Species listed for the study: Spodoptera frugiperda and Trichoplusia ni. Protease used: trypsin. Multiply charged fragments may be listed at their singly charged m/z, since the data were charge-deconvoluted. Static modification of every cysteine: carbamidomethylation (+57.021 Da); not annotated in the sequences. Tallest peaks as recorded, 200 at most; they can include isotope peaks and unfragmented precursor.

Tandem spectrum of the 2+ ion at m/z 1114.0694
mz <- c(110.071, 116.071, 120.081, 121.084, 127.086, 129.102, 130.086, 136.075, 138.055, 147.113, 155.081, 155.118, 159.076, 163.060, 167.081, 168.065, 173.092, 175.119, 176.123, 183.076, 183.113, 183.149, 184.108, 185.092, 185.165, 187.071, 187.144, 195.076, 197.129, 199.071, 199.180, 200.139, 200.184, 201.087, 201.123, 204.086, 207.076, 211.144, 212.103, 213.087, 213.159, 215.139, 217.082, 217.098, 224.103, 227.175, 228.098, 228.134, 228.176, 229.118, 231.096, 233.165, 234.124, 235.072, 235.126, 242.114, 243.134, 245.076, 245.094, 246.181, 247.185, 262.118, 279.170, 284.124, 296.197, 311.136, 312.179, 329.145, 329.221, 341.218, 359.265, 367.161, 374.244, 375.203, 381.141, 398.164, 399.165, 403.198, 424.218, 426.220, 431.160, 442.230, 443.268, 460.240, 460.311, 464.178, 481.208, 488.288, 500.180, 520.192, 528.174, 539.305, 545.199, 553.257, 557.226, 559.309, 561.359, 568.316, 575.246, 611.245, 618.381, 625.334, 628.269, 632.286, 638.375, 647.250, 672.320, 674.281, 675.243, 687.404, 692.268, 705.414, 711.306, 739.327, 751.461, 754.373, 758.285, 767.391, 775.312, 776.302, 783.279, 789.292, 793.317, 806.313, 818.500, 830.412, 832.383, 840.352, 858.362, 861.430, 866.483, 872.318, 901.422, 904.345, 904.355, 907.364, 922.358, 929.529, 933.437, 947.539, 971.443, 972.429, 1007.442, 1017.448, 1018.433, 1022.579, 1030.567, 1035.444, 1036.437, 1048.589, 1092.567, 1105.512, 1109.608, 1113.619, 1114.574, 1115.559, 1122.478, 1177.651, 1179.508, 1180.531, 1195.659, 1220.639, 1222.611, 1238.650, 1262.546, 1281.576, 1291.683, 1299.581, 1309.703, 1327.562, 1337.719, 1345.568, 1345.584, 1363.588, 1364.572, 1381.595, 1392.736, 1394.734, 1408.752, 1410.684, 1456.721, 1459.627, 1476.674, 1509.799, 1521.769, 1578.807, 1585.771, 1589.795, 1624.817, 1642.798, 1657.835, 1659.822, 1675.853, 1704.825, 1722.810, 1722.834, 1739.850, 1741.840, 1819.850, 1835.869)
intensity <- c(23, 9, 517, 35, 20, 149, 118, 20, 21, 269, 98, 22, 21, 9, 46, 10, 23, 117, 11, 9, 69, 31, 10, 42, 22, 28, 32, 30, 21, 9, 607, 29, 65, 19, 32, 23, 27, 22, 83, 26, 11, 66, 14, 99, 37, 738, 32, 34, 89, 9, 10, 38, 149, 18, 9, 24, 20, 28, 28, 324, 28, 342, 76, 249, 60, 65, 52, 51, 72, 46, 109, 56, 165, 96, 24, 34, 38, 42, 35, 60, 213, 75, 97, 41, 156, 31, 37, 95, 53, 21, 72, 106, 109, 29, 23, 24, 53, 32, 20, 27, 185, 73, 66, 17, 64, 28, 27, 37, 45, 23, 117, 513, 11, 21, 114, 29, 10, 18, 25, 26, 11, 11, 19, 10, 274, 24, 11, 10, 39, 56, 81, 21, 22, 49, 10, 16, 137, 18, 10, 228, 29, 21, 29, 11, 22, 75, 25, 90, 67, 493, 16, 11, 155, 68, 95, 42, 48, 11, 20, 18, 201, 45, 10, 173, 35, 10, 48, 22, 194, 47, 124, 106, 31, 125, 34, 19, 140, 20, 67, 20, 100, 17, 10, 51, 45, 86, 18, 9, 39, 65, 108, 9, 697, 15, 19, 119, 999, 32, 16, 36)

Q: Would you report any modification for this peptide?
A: Yes, report oxidation on M8.

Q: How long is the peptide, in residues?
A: A total of 20 residues.

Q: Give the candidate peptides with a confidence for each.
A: LLFNPGEM[Oxidation]NFTEISGTTIVK
Confidence in the match: near certain
Other contenders: none close

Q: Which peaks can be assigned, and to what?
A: y1 at 147.113, y2 at 246.181, y3 at 359.265, y4 at 460.311, y5 at 561.359, y6 at 618.381, y7 at 705.414, y8 at 818.500, y9 at 947.539, y10 at 1048.589, y11 at 1195.659, y12 at 1309.703, y14 at 1585.771, y15 at 1642.798, y16 at 1739.850, b2 at 227.175, b3 at 374.244, b4 at 488.288, y1-H2O at 129.102, y1-NH3 at 130.086, y7-H2O at 687.404, y9-H2O at 929.529, y11-H2O at 1177.651, y12-H2O at 1291.683, y13-CH4SO at 1392.736, y15-CH4SO at 1578.807, y16-CH4SO at 1675.853, y16-NH3 at 1722.834, y16-H2O²⁺ at 861.430, y17-H2O at 1835.869, b5-NH3 at 568.316, b6-NH3 at 625.334, b7-NH3 at 754.373, b10-CH4SO at 1115.559, a2 at 199.180, internal PG-CO at 127.086, internal PG at 155.081, internal GT at 159.076, internal IS-H2O at 183.113, internal NP-CO at 184.108, internal IV-CO at 185.165, internal GE at 187.071, internal TI-CO at 187.144, internal TI-H2O at 197.129, internal IS at 201.123, internal NP at 212.103, internal TE-H2O at 213.087, internal IV at 213.159, internal TI at 215.139, internal TE at 231.096, internal FN-CO at 234.124, internal EI at 243.134, internal FN at 262.118, internal PGE at 284.124, internal LFN at 375.203, internal NPGE at 398.164, internal PGEM[Oxidation] at 431.160, internal PGEM[Oxidation]N at 545.199, internal PGEM[Oxidation]NF at 692.268, imm. F at 120.081, imm. F+i at 121.084, a2+i at 200.184, b2+i at 228.176, internal FN-CO+i at 235.126, y2+i at 247.185

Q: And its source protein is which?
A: E2 ubiquitin-conjugating enzyme (SFRICE_004398, A0A2H1VE70, Spodoptera frugiperda), residues 379 to 398 (shared; other genes: 1).